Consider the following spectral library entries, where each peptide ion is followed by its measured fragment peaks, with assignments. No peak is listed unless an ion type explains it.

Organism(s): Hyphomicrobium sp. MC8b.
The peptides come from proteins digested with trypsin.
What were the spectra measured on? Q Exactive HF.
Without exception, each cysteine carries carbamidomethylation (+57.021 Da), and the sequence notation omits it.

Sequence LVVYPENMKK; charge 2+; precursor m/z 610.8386
[
(86.097,497) "immonium L/I",
(102.056,33) "immonium E",
(129.102,597) "y1-18",
(130.086,26) "y1-17",
(136.076,441) "immonium Y",
(147.113,48) "y1",
(185.165,1000) "a2",
(199.107,101) "PE-28 internal",
(199.145,33) "VV internal",
(213.160,793) "b2",
(227.103,79) "PE internal",
(235.144,162) "VY-28 internal",
(244.094,28) "EN internal",
(246.090,36) "NM internal",
(263.138,35) "VY internal",
(275.208,45) "y2",
(312.228,115) "b3",
(341.145,283) "PEN internal",
(373.696,108) "y6(2+)",
(406.248,31) "y3",
(472.187,102) "PENM internal",
(520.291,95) "y4",
(600.282,97) "PENMK internal",
(746.389,553) "y6",
(909.453,184) "y7",
(1008.519,144) "y8",
(1057.541,111) "b9-17"
]
Confidence: 99%

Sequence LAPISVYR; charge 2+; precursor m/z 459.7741
[
(70.066,935) "immonium P",
(72.081,232) "immonium V",
(86.097,919) "immonium L/I",
(112.087,19) "immonium R-17",
(136.076,141) "immonium Y",
(157.134,283) "a2",
(158.092,64) "y1-17",
(159.113,79) "SV-28 internal",
(169.097,13) "AP internal",
(175.119,273) "y1",
(183.149,711) "PI-28 internal",
(185.128,105) "b2",
(187.107,20) "SV internal",
(201.123,15) "IS internal",
(211.144,131) "PI internal",
(280.167,17) "PIS-18 internal",
(298.175,52) "PIS internal",
(321.156,137) "y2-17",
(338.180,61) "y2",
(367.713,101) "y6(2+)",
(437.249,59) "y3",
(507.256,15) "y4-17",
(524.283,1000) "y4",
(637.367,387) "y5",
(734.422,208) "y6"
]
Confidence: 99%